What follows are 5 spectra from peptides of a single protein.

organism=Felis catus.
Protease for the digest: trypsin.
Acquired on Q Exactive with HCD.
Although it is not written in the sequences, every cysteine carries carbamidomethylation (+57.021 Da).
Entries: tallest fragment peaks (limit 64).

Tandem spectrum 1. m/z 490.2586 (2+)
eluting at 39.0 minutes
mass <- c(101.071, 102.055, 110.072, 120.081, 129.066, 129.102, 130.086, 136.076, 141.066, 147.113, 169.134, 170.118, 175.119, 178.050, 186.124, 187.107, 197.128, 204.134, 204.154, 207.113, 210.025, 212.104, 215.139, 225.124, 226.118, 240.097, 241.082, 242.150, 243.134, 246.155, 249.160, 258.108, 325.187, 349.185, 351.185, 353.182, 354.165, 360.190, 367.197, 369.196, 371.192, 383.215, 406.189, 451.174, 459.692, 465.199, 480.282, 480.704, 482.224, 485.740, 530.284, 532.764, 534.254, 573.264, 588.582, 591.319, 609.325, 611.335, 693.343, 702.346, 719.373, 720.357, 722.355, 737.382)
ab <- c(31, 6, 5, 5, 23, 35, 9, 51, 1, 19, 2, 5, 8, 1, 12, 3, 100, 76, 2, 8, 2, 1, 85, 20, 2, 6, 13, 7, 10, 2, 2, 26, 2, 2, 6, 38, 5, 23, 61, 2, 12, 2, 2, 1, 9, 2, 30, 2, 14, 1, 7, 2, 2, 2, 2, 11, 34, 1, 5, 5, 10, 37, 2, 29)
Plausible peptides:
* EIQELYGK (0.99)
What each peak is: 101.071 is immonium Q, 102.055 is a1, 129.102 is y1-H2O, 130.086 is y1-NH3, 136.076 is immonium Y, 147.113 is y1, 186.124 is y2-H2O, 187.107 is y2-NH3, 204.134 is y2, 215.139 is a2, 225.124 is b2-H2O, 240.097 is int. QE-H2O, 242.150 is int. IQ, 243.134 is b2, 258.108 is int. QE, 349.185 is y3-H2O, 353.182 is b3-H2O, 354.165 is b3-NH3, 360.190 is y6-H2O(2+), 367.197 is y3, 369.196 is y6(2+), 371.192 is b3, 480.282 is y4, 482.224 is b4-H2O, 534.254 is int. QELY, 591.319 is y5-H2O, 609.325 is y5, 719.373 is y6-H2O, 720.357 is y6-NH3, 737.382 is y6

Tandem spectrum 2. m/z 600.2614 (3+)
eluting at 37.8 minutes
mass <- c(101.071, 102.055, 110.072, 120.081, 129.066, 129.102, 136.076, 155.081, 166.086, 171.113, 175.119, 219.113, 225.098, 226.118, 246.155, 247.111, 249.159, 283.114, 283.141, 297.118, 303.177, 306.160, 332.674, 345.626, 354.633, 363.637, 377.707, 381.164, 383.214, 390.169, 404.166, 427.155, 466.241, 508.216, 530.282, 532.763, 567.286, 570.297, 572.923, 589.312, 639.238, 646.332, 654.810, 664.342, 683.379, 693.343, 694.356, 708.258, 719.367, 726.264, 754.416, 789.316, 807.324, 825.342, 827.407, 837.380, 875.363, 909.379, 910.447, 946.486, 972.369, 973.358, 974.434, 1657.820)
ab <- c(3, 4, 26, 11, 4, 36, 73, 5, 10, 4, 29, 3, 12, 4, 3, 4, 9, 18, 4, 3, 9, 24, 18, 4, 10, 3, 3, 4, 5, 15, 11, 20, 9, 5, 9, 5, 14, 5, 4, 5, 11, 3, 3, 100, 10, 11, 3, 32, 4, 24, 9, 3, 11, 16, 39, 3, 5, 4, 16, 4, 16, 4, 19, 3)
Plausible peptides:
* HSSDPDSVM[Oxidation]YPTYGAR (0.99)
What each peak is: 101.071 is int. GA-CO, 110.072 is immonium H, 129.066 is int. GA, 136.076 is immonium Y, 175.119 is y1, 225.098 is b2, 246.155 is y2, 247.111 is int. VM[Oxidation], 303.177 is y3, 332.674 is y6(2+), 354.633 is b7-H2O(2+), 363.637 is b7(2+), 404.166 is b8-H2O(2+), 427.155 is b4, 466.241 is y4, 567.286 is y5, 639.238 is b6, 646.332 is y6-H2O, 664.342 is y6, 708.258 is b7-H2O, 726.264 is b7, 807.324 is b8-H2O, 825.342 is b8, 827.407 is y7, 972.369 is b9, 974.434 is y8

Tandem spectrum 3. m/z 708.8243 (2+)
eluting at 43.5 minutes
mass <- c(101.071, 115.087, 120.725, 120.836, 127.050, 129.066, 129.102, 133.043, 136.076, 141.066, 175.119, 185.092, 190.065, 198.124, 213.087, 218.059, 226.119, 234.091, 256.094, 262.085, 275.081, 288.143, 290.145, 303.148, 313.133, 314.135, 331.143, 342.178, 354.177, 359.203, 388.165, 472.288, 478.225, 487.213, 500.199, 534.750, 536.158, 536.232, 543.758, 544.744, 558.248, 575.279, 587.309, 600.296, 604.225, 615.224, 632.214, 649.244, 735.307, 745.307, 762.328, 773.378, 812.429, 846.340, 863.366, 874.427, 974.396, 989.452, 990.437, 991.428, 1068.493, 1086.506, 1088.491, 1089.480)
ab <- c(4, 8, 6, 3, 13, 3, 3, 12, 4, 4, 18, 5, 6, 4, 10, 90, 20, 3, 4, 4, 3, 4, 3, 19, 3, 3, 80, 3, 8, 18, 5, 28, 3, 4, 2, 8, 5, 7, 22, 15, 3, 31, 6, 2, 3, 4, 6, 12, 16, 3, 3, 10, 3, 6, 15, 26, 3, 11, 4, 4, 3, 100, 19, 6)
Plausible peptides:
* CGLPDTGEDLPSR (0.99)
What each peak is: 133.043 is a1, 175.119 is y1, 185.092 is int. PS, 190.065 is a2, 213.087 is int. PD, 218.059 is b2, 303.148 is a3, 313.133 is b3-H2O, 314.135 is int. PDT, 331.143 is b3, 342.178 is y3-NH3, 359.203 is y3, 472.288 is y4, 500.199 is int. PDTGE, 534.750 is y10-H2O(2+), 543.758 is y10(2+), 587.309 is y5, 600.296 is y11(2+), 615.224 is int. PDTGED, 773.378 is y7, 874.427 is y8, 989.452 is y9, 1068.493 is y10-H2O, 1086.506 is y10

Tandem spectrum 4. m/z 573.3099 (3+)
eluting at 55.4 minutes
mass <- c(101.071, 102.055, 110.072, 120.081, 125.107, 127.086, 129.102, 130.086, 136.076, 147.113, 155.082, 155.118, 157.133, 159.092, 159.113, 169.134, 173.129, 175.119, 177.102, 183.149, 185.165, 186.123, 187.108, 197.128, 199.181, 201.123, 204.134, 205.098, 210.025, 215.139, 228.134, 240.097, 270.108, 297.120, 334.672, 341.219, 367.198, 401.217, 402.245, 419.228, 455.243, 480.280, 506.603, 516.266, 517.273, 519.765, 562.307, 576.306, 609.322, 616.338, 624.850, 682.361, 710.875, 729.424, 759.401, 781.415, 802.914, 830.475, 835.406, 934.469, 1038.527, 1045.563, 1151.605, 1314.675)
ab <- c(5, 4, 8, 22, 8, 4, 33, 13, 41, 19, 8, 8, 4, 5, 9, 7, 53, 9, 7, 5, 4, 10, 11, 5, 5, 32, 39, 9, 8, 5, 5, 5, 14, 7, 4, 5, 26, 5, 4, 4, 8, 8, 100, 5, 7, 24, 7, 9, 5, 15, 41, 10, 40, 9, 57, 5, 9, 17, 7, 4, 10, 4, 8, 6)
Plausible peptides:
* LSPGDIREIQELYGK (0.99)
What each peak is: 101.071 is immonium Q, 102.055 is immonium E, 127.086 is int. PG-CO, 129.102 is y1-H2O, 130.086 is y1-NH3, 136.076 is immonium Y, 147.113 is y1, 155.082 is int. PG, 173.129 is a2, 186.123 is y2-H2O, 187.108 is y2-NH3, 201.123 is b2, 204.134 is y2, 270.108 is int. PGD, 367.198 is y3, 480.280 is y4, 506.603 is y13(3+), 609.322 is y5, 616.338 is y10-NH3(2+), 624.850 is y10(2+), 682.361 is y11(2+), 710.875 is y12(2+), 759.401 is y13(2+), 802.914 is y14(2+)

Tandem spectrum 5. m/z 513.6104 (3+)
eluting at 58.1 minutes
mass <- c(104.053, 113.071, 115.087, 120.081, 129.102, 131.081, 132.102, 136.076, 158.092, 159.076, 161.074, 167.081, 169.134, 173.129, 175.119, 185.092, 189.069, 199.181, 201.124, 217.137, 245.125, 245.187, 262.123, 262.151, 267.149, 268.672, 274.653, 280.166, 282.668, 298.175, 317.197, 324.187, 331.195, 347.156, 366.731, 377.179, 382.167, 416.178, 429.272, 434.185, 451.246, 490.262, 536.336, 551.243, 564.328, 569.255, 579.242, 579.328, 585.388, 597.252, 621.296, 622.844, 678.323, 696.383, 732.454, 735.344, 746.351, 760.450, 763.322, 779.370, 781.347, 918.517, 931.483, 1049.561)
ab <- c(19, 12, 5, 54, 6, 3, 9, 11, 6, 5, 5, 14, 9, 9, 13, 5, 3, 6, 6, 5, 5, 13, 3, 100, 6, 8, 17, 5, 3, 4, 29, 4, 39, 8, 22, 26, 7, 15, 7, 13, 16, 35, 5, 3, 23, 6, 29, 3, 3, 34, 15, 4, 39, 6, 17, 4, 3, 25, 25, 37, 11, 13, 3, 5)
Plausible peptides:
* FFRLPVTGMLDSR (0.99)
What each peak is: 104.053 is immonium M, 120.081 is immonium F, 131.081 is int. TG-CO, 158.092 is y1-NH3, 159.076 is int. TG, 161.074 is int. GM-CO, 173.129 is int. VT-CO, 175.119 is y1, 189.069 is int. GM, 201.124 is int. VT, 245.125 is y2-NH3, 262.151 is y2, 267.149 is a2, 280.166 is int. PVT-H2O, 282.668 is b4(2+), 298.175 is int. PVT, 331.195 is b5(2+), 377.179 is y3, 451.246 is b3, 490.262 is y4, 536.336 is a4, 564.328 is b4, 621.296 is y5, 622.844 is y11(2+), 678.323 is y6, 696.383 is y12(2+), 732.454 is a6, 760.450 is b6, 779.370 is y7, 918.517 is b8, 1049.561 is b9

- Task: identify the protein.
  Matrilysin (MMP7, P55032).

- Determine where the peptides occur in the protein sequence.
  FFRLPVTGMLDSR (60-72), CGLPDTGEDLPSR (82-94), HSSDPDSVMYPTYGAR (219-234), LSPGDIREIQELYGK (241-255), EIQELYGK (248-255).

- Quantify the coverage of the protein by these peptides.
  They cover 57 of 262 residues (22%).